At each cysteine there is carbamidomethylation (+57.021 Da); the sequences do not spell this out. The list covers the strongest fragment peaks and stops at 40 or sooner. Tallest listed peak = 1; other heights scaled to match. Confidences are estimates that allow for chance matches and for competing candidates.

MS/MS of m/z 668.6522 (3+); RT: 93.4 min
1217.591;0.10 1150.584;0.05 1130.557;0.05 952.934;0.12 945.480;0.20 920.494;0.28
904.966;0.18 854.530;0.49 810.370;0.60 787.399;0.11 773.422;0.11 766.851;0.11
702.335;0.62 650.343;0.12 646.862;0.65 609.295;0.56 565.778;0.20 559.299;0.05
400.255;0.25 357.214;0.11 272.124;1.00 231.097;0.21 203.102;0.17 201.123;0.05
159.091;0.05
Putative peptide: VGDLSEWSGQGTHTTTTAR (0.99)
PTMs: none | Calculated mass: 2002.9344 Da | Precursor mass error: +0.2 ppm | Cleavages seen: 10 of 18 | Protein match: Small ribosomal subunit biogenesis GTPase RsgA (rsgA, Q88DC4) | Protein positions: 238-256 | Organism: Pseudomonas putida | Precursor neutral mass: 2002.935 Da | Order not shown by the fragments: G2-D3, G9-Q10, G11-T12, T14-R19
Ion assignments:
m/z 272.124: b3
m/z 702.335: y13^2
m/z 810.370: y15^2
m/z 609.295: y12^2
m/z 565.778: y11^2
m/z 945.480: y9
m/z 203.102: int(TT)
m/z 650.343: y6
m/z 952.934: y18^2
m/z 766.851: y14^2
m/z 787.399: y7
m/z 1217.591: y12
m/z 201.123: int(LS)
m/z 159.091: immonium W
m/z 1130.557: y11

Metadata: The material is from Pseudomonas putida KT2440. Conditions of this sample: strain: PaW85 (KT2440 isogenic); material: whole cells; genotype: wild type; medium: M9 glucose + casamino acids; time: mid-log phase. Peptides were produced with trypsin as the protease. Instrument | LTQ Orbitrap XL.